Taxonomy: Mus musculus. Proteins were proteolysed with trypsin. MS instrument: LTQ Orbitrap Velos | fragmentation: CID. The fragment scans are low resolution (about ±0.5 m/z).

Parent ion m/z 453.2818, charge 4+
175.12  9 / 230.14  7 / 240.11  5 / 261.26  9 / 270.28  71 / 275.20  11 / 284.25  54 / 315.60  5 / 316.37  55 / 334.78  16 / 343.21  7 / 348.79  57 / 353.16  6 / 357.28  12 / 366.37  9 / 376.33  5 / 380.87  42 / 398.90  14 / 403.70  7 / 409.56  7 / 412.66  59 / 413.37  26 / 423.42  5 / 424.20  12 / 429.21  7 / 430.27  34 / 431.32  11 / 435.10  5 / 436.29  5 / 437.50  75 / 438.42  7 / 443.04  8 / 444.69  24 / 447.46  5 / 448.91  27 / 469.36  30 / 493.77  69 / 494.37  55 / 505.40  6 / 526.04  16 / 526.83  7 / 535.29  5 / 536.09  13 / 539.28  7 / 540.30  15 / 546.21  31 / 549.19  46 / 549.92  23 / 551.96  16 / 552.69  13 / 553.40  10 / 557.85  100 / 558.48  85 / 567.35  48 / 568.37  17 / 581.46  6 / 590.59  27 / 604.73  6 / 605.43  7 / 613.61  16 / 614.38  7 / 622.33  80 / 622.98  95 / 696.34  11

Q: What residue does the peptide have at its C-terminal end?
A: R = arginine.

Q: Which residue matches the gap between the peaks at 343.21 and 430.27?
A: With a residue mass of 87.03, serine (S) matches the gap of 87.06.

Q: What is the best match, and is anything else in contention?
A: (+229.16)-LSHEQLLEVK(+229.16)R
Reliability: 99%

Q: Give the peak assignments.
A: 175.12 y1, 316.37 y3²⁺, 380.87 y4²⁺, 437.50 y5²⁺, 493.77 y6²⁺, 557.85 y7²⁺, 622.33 y8²⁺, 343.21 b1, 430.27 b2, 567.35 b3, 284.25 b3²⁺, 696.34 b4, 348.79 b4²⁺, 412.66 b5²⁺, 469.36 b6²⁺, 526.04 b7²⁺, 590.59 b8²⁺, 546.21 b10³⁺, 539.28 a3, 448.91 parent-H2O⁴⁺, 431.32 b2 iso1, 568.37 b3 iso1

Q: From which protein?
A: Hexokinase-2 (Hk2, O08528), residues 479 to 489.

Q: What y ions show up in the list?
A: y1, y3, y4, y5, y6, y7 and y8.

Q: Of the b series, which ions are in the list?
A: b1, b2, b3, b4, b5, b6, b7, b8 and b10.

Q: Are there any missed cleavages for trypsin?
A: Missed after K10; count 1.